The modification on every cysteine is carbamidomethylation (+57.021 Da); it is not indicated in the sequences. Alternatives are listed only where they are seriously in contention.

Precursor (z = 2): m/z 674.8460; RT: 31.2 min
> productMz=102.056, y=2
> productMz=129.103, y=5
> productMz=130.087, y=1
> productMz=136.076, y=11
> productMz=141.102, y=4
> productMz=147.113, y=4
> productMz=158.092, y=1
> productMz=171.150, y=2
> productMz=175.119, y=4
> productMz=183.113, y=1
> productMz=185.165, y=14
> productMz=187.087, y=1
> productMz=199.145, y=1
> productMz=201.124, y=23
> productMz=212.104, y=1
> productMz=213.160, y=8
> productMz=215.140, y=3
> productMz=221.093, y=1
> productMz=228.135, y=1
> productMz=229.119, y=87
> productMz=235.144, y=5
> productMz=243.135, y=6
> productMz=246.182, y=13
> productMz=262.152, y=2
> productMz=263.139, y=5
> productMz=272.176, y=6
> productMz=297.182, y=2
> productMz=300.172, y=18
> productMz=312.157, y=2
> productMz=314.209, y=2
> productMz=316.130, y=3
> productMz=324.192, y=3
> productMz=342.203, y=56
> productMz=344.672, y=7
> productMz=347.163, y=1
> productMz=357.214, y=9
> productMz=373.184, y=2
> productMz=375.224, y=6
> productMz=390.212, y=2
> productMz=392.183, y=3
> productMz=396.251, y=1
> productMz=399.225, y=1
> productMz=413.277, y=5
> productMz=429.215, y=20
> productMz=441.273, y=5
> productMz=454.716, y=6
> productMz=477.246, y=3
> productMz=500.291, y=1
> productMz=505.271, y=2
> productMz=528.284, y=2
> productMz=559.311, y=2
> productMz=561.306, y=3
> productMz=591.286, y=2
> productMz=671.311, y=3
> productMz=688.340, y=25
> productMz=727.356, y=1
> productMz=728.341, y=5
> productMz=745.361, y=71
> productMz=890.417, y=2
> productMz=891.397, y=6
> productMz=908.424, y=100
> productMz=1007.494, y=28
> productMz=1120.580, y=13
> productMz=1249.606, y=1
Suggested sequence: VELVYGPNSQSR
Reliability: very high
Modified residues: none
Elemental formula: C58H93N17O20
Monoisotopic mass: 1347.6783 Da
Precursor mass error: -0.6 ppm
Cleavages seen: 10 of 11
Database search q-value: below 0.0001
Marked peaks:
- y8, 908.424
- b2, 229.119
- y7, 745.361
- b3, 342.203
- y9, 1007.494
- y6, 688.340
- a2, 201.124
- int. LV-CO, 185.165
- y10, 1120.580
- imm Y, 136.076
- int. LV, 213.160
- y6++, 344.672
- int. EL, 243.135
- y8-NH3, 891.397
- y8++, 454.716
- int. VY, 263.139
- y7-NH3, 728.341
- a4, 413.277
- int. VY-CO, 235.144
- b4, 441.273
- y1, 175.119
- int. EL-CO, 215.140
- b3-H2O, 324.192
- y4, 477.246
- y6-NH3, 671.311
- y2, 262.152
- imm E, 102.056
- y5, 591.286
- y7++, 373.184
- y8-H2O, 890.417
- int. ELVY, 505.271
- a3, 314.209
- y3, 390.212
- y1-NH3, 158.092
- y7-H2O, 727.356
- int. PN, 212.104
- int. YG, 221.093

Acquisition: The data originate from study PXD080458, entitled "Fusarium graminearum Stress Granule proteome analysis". The sample was prepared from Fusarium graminearum. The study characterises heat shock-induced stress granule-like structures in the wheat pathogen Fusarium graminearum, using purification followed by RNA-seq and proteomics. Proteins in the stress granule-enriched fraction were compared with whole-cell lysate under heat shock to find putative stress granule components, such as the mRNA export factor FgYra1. Stress granule-enriched fraction separated by SDS-PAGE; bands excised and trypsin digested; EASY-nLC-1000 with PepMap C18, 90 min gradient; Q Exactive, positive mode, data-dependent top-10 HCD. Conditions of this sample: extract: stress granule-enriched fraction. Digestion: trypsin. Instrument = Q Exactive.